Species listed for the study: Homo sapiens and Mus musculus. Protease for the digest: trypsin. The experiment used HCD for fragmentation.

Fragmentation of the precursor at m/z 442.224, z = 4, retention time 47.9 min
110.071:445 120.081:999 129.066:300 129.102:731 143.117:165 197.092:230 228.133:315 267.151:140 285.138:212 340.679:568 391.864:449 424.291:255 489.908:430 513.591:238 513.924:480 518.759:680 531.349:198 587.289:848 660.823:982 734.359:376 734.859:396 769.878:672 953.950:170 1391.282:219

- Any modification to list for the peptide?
  Modifications to report: none.

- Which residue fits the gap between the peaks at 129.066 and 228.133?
  A gap of 99.067 fits valine (V), residue mass 99.068.

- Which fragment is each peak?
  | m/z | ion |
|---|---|
| 120.081 | imm. F |
| 660.823 | y10^2+ |
| 587.289 | y9^2+ |
| 518.759 | y8^2+ |
| 769.878 | y12^2+ |
| 340.679 | y5^2+ |
| 391.864 | y9^3+ |
| 110.071 | imm. H |
| 489.908 | y11^3+ |
| 734.859 | y11^2+ isotope |
| 734.359 | y11^2+ |
| 228.133 | b3 |
| 129.066 | b2 |
| 513.591 | y12^3+ |

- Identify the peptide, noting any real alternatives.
    AGVAFFHLQDYDRAR: near certain

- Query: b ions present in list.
  b2 and b3.